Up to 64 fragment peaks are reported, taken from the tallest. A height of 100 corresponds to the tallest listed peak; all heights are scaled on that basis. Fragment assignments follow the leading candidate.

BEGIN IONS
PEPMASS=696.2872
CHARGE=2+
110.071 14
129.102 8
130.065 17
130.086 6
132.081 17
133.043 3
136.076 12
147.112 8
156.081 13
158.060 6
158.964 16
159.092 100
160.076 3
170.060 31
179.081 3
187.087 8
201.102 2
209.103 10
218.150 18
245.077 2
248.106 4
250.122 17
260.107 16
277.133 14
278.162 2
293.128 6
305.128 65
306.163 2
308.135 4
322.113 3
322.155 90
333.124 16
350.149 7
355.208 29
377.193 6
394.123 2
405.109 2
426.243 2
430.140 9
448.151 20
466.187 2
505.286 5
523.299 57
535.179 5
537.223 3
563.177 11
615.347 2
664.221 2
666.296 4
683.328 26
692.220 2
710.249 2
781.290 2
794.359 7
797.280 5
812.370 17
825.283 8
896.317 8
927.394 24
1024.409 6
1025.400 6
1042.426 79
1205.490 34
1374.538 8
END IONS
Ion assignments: y1 +K 147.112 | y2 +A 218.150 | y3 +H 355.208 | y4 +A 426.243 | y5 +P 523.299 | y6 +C[Carbamidomethyl] 683.328 | y7 +E 812.370 | y8 +D 927.394 | y9 +D 1042.426 | y10 +Y 1205.490 | b2 +WY 350.149 | y1-H2O 129.102 | y1-NH3 130.086 | y6-NH3 666.296 | y7-H2O 794.359 | y9-H2O 1024.409 | y9-NH3 1025.400 | a2 322.155 | AH internal 209.103 | DE internal 245.077 | PAHA internal 377.193 | YDD internal 394.123 | DEC[Carbamidomethyl] internal 405.109 | C[Carbamidomethyl]PAH internal 466.187 | imm(H) 110.071 | imm(C(cam)) 133.043 | imm(Y) 136.076 | imm(W) 159.092
Proposed sequence: WYDDEC[Carbamidomethyl]PAHAK - near certain, 99%
Monoisotopic mass: 1390.5612 Da
Mass error: -1.0 ppm
Intensity explained: 62%
Bonds covered: 10 of 10
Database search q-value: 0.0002
Taxon: Verticillium dahliae
Measured neutral mass: 1390.560 Da

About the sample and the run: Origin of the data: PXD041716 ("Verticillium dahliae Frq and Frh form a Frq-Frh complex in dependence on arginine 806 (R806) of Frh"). The sample was prepared from Verticillium dahliae JR2. The study tests whether the clock proteins Frq and Frh of the plant pathogenic fungus Verticillium dahliae form a complex, and whether this depends on arginine 806 of Frh. GFP pull-downs from strains expressing Frh-GFP or Frh(R806H)-GFP were compared with a wild-type control carrying free GFP, in three biological replicates. Conditions of this sample: strain: JR2; material: mycelium; medium: simulated xylem medium; time: 2 days; extract: GFP pull-down eluate. Protease: trypsin. Note that the instrument was Q Exactive HF. These are deconvoluted peaks, so an ion of higher charge, the precursor included, can appear at its 1+ m/z.